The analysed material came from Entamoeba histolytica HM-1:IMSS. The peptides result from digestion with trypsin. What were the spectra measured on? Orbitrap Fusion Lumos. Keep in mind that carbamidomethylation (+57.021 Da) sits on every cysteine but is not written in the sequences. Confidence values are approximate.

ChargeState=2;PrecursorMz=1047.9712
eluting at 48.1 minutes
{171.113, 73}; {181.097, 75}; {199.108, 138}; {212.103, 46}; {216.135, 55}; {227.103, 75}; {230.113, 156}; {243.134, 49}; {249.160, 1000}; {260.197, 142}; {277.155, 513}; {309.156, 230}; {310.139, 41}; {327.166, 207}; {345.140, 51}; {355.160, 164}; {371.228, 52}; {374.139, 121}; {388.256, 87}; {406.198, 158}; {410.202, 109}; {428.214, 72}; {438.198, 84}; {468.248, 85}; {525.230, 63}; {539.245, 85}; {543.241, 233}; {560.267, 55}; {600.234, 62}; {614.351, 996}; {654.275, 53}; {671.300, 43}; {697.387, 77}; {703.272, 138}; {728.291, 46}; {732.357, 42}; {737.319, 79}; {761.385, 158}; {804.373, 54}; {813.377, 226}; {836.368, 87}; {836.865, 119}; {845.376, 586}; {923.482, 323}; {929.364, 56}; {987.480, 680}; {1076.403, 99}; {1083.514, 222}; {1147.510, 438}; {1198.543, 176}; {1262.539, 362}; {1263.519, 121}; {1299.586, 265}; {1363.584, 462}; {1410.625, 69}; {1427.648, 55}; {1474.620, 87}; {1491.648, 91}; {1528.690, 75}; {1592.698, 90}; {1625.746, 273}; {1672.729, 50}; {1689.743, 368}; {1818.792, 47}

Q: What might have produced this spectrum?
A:
- YIEPTQTDCPEM(+15.99)PEQLK: 99%

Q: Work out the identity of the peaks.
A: {"int PT-CO": 171.113, "int PT-H2O": 181.097, "int PT": 199.108, "int TQ-H2O": 212.103, "int EP": 227.103, "int TQ": 230.113, "int IE": 243.134, "a2": 249.160, "y2": 260.197, "b2": 277.155, "int PTQ-H2O": 309.156, "int PTQ": 327.166, "int QTD": 345.140, "int PEQ": 355.160, "y3-NH3": 371.228, "int PEM(+15.99)": 374.139, "y3": 388.256, "b3": 406.198, "int PTQT": 428.214, "int PEQL": 468.248, "int PTQTD": 543.241, "int PEM(+15.99)PE": 600.234, "y5": 614.351, "y6-CH4SO": 697.387, "int PTQTDC": 703.272, "int PEM(+15.99)PEQ": 728.291, "b6": 732.357, "y12-H2O^2": 737.319, "y6": 761.385, "y14-CH4SO^2": 813.377, "y14-H2O^2": 836.368, "y14-NH3^2": 836.865, "y14^2": 845.376, "y8-CH4SO": 923.482, "y8": 987.480, "y9-CH4SO": 1083.514, "y9": 1147.510, "y10-CH4SO": 1198.543, "y10": 1262.539, "y11-CH4SO": 1299.586, "y11": 1363.584, "y12-CH4SO": 1427.648, "y12-NH3": 1474.620, "y12": 1491.648, "y13-CH4SO": 1528.690, "y13": 1592.698, "y14-CH4SO": 1625.746, "y14-NH3": 1672.729, "y14": 1689.743, "y15": 1818.792}

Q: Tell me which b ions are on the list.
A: b2, b3 and b6.

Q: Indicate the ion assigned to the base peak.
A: The ion a2 accounts for m/z 249.160: the first 2 residues (YI), charge 1+, minus CO.

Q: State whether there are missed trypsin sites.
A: Zero.